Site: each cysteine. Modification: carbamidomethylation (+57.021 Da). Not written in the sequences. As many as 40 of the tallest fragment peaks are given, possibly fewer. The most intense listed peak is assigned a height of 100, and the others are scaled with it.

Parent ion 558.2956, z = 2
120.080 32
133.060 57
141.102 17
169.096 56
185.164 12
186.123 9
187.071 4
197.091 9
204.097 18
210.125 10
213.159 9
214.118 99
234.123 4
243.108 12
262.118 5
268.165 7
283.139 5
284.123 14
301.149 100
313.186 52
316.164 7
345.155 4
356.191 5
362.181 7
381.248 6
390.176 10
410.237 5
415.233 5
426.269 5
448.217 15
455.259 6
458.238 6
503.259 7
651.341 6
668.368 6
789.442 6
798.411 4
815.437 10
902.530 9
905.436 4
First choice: VNVIGANFPAN
ID confidence: confident, 99%
Modifications: none
Elemental formula: C50H78N14O15
Matched intensity: 88%
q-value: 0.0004
Neutral mass: 1114.577 Da
Order not fixed by the main ion series: V1-N2, G5-N7
Labelled peaks:
120.08 → imm F
133.06 → y(1)
141.10 → int(PA-CO)
169.10 → int(PA)
185.16 → int(VI-CO)
186.12 → a(2)
187.07 → y(2)-NH3
197.09 → b(2)-NH3
204.10 → y(2)
213.16 → int(VI)
214.12 → b(2)
234.12 → int(NF-CO)
243.11 → int(GAN)
262.12 → int(NF)
283.14 → y(3)-H2O
284.12 → y(3)-NH3
301.15 → y(3)
313.19 → b(3)
316.16 → int(FPA)
356.19 → int(IGAN)
390.18 → int(GANF)
426.27 → b(4)
448.22 → y(4)
651.34 → b(7)-NH3
668.37 → b(7)
798.41 → b(8)-NH3
815.44 → b(8)

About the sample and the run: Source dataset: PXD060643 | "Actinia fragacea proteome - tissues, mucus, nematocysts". The sample under study is from Actinia fragacea. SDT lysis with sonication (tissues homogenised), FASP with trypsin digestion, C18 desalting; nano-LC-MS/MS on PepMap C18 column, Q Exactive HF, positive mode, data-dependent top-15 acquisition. Sample conditions: extract: SDT buffer protein extract, trypsin digest. Cleaved with trypsin. Instrument: Q Exactive HF; fragmentation: HCD.